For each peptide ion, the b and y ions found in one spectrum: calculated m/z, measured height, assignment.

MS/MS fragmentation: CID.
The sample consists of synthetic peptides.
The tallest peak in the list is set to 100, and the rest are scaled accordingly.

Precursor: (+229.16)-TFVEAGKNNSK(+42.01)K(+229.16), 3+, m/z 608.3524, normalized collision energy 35
273.694 -> 4 y2^2+
317.210 -> 15 y3^2+
331.218 -> 3 b1
374.232 -> 14 y4^2+
376.276 -> 98 y1
431.253 -> 29 y5^2+
478.286 -> 12 b2
481.779 -> 66 b7^2+
495.301 -> 5 y6^2+
523.811 -> 2 y7^2+
538.801 -> 32 b8^2+
546.381 -> 79 y2
559.330 -> 5 y8^2+
577.355 -> 21 b3
595.822 -> 16 b9^2+
623.851 -> 2 y9^2+
633.413 -> 73 y3
639.338 -> 100 b10^2+
706.397 -> 2 b4
724.391 -> 31 b11^2+
746.920 -> 3 y11^2+
747.456 -> 33 y4
834.456 -> 10 b6
861.499 -> 48 y5
962.551 -> 13 b7
989.594 -> 4 y6
1076.594 -> 6 b8
1190.637 -> 3 b9
1277.669 -> 1 b10

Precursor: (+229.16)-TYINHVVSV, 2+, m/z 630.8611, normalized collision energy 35
304.187 -> 1 y3
429.737 -> 49 b5^2+
465.756 -> 9 y8^2+
479.271 -> 83 b6^2+
528.806 -> 100 b7^2+
540.314 -> 2 y5
572.322 -> 44 b8^2+
607.365 -> 3 b3
721.408 -> 10 b4
858.467 -> 7 b5
957.536 -> 6 b6

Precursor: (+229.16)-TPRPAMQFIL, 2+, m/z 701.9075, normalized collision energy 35
245.186 -> 1 y2
331.218 -> 7 b1
376.734 -> 1 b5^2+
428.271 -> 8 b2
442.255 -> 2 b6^2+
506.284 -> 16 b7^2+
579.818 -> 91 b8^2+
584.372 -> 5 b3
636.360 -> 100 b9^2+
651.353 -> 1 y5
681.424 -> 3 b4
752.462 -> 2 b5
819.443 -> 2 y7
883.502 -> 3 b6
1011.561 -> 8 b7
1072.597 -> 22 y9
1158.629 -> 13 b8

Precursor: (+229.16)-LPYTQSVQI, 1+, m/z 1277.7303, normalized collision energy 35
440.307 -> 5 b2
446.261 -> 3 y4
574.320 -> 3 y5
603.370 -> 33 b3
675.367 -> 5 y6
704.418 -> 35 b4
832.477 -> 57 b5
919.509 -> 100 b6
935.483 -> 63 y8
1018.577 -> 83 b7
1146.636 -> 58 b8

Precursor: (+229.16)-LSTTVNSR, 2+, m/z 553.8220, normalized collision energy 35
175.119 -> 15 y1
262.151 -> 6 y2
288.659 -> 1 y5^2+
339.182 -> 2 y6^2+
343.254 -> 34 b1
376.194 -> 10 y3
382.698 -> 1 y7^2+
430.286 -> 15 b2
475.262 -> 11 y4
531.334 -> 100 b3
576.310 -> 13 y5
632.382 -> 45 b4
677.358 -> 19 y6
731.450 -> 51 b5
764.390 -> 87 y7
845.493 -> 37 b6
932.525 -> 28 b7